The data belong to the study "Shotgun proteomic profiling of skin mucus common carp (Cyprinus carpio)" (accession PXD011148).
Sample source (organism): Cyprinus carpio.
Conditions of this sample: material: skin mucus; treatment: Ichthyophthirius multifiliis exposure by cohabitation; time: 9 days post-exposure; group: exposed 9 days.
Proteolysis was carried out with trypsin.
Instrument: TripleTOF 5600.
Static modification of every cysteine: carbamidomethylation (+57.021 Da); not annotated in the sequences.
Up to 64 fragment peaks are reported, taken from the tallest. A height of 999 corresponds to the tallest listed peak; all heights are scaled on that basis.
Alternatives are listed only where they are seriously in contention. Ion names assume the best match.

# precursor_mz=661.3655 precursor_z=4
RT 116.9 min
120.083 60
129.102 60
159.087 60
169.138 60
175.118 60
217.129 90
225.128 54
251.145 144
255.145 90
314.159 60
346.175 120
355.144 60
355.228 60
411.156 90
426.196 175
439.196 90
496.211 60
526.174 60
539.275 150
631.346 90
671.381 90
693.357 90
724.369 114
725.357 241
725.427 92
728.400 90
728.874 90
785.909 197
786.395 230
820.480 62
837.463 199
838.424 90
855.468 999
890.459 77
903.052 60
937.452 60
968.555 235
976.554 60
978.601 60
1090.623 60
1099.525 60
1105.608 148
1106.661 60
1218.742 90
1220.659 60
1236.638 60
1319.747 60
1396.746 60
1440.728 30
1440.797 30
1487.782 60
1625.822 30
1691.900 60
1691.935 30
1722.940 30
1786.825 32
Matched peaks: y(1) +R = 175.12; y(6) = 671.38; y(8) +PS = 855.47; y(9) +L = 968.56; y(10) +H = 1105.61; y(12) +TI = 1319.75; y(15) +QMI = 1691.94; b(7) = 725.36; y(8)-H2O = 837.46; PAGEA internal = 426.20
Match: WLPAGEALLQMITIHLPSPVTAQR
Certainty: probable
Theoretical neutral mass: 2641.4414 Da; Error: -3.2 ppm; Explained intensity: 39%; Backbone bonds with an ion: 8 of 23; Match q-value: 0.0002; Order not fixed by the main ion series: W1-A7, Q10-I12, T13-I14, P17-S18, P19-Q23